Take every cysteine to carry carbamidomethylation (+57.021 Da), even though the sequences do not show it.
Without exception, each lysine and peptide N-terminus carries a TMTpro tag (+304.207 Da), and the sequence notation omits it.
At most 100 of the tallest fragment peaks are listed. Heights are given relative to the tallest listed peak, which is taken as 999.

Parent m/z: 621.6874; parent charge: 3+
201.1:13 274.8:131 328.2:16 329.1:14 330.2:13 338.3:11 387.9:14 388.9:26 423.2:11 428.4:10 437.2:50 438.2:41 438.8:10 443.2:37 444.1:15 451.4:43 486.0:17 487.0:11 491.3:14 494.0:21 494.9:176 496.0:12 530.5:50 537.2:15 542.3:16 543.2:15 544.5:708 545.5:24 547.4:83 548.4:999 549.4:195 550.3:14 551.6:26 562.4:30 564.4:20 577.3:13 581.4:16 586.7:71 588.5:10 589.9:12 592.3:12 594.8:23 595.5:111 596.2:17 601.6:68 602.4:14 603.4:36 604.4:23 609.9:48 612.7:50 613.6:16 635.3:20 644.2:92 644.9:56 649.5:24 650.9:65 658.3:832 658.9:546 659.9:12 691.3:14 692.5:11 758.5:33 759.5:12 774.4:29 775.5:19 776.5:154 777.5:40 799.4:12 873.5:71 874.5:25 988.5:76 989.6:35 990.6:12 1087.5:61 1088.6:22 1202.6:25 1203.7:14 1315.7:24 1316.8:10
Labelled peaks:
451.4 y1 +K
548.4 y2 +P
776.5 y4 +N[+0.9840]L
388.9 y4 2+
609.9 y8 2+
774.4 b5
873.5 b6 +V
437.2 b6 2+
988.5 b7 +D
494.9 b7 2+
1087.5 b8 +V
544.5 b8 2+
1202.6 b9 +N[+0.9840]
758.5 y4-H2O
274.8 y2 2+ or b3 2+
658.3 b10 2+ or y9 2+
549.4 y2 iso1
759.5 y4-H2O iso1
777.5 y4 iso1
874.5 b6 iso1
989.6 b7 iso1
1088.6 b8 iso1
1203.7 b9 iso1
Likeliest peptide: GEGPEVDVN[+0.9840]LPK
Match probability: 99%
Chemical formula: C70[13C]14H137N15[15N]4O27
Calculated monoisotopic mass: 1862.0282 Da
Error: +6.5 ppm
Intensity explained: 66%
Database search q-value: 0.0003
Protein: Neuroblast differentiation-associated protein AHNAK (AHNAK, Q09666)
Observed mass: 1862.040 Da

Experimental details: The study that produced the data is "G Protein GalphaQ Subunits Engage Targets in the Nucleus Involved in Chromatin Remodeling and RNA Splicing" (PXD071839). The sample was taken from Homo sapiens. The peptides come from proteins digested with trypsin. Spectra from Orbitrap Fusion, fragmentation method CID. Fragment masses are of low resolution, good to about 0.5 m/z.